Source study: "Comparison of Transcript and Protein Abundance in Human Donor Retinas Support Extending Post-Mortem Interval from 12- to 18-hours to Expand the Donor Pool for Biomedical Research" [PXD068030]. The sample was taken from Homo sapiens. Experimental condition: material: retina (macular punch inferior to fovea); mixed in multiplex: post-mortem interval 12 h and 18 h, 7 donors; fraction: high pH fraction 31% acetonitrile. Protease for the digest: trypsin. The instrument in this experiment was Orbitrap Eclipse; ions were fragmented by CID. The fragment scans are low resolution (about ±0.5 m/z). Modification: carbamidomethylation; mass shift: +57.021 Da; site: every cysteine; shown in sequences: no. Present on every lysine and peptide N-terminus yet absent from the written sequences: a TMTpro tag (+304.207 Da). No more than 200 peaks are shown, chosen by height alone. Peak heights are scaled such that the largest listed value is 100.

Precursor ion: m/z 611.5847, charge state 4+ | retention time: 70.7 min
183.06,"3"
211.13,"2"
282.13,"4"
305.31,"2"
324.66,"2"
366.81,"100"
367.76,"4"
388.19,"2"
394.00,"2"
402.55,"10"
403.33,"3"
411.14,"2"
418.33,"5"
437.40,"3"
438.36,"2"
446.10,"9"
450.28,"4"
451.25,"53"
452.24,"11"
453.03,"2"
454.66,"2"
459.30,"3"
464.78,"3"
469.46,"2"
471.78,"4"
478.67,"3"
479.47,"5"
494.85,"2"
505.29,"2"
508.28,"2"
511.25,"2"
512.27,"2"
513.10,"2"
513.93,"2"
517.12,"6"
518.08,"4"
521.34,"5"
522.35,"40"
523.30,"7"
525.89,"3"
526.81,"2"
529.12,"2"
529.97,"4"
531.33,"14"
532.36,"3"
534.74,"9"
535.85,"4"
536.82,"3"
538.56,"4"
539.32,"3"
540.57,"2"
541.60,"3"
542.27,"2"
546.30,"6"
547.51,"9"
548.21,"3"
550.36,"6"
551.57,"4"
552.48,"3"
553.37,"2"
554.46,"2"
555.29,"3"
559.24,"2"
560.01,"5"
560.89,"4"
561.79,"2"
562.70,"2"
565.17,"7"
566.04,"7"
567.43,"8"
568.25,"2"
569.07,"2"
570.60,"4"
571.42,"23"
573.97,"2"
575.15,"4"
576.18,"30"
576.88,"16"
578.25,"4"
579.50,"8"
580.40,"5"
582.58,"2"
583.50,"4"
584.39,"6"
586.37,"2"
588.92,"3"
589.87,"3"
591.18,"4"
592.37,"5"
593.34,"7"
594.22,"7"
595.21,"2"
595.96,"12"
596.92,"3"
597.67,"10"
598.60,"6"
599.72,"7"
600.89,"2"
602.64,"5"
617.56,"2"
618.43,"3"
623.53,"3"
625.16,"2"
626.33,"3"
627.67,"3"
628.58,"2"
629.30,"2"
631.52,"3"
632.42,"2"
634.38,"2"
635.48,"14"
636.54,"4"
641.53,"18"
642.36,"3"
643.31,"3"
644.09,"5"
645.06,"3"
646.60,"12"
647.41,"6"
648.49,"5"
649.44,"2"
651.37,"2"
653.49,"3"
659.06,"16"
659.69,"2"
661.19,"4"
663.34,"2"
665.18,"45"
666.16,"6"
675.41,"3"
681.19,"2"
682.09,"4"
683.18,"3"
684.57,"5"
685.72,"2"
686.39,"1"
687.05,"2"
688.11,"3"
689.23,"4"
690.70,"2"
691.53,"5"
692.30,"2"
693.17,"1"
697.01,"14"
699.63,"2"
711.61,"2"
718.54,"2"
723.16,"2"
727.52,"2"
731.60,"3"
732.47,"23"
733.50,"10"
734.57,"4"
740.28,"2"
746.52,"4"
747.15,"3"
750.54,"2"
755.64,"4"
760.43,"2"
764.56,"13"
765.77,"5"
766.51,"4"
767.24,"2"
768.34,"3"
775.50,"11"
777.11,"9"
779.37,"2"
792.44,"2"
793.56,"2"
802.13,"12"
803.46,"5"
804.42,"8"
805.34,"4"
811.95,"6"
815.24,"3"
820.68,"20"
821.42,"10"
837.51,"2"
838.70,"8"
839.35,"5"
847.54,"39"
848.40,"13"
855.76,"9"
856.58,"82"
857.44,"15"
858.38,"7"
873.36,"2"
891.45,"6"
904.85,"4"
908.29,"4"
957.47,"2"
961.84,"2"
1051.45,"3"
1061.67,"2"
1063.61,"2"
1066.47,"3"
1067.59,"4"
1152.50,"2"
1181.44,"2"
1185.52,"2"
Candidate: IISN[+0.9840]ASCTTNCLAPLAK - 98%
Modifications: deamidation on N4
Monoisotopic mass: 2442.3108 Da
Error: -0.4 ppm
Explained intensity: 40%
Cleavages seen: 13 of 16
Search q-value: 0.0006
Protein's organism: Homo sapiens
Neutral mass: 2442.310 Da
Residues whose order the peaks leave open: S3-A5, N10-C11
Ion assignments: y1 at 451.25 | y2 at 522.35 | y3 at 635.48 | y4 at 732.47 | y4++ at 366.81 | y5 at 803.46 | y8++ at 595.96 | y9++ at 646.60 | y10++ at 697.01 | y11++ at 777.11 | y12++ at 820.68 | b1 at 418.33 | b2 at 531.33 | b5 at 804.42 | b6 at 891.45 | b7 at 1051.45 | b8++ at 576.88 | b11++ at 764.56 | b13++ at 856.58 | b13-H2O++ at 847.54 | y1 isotope at 452.24 | y2 isotope at 523.30 | b2 isotope at 532.36 | y3 isotope at 636.54 | b5 isotope at 805.34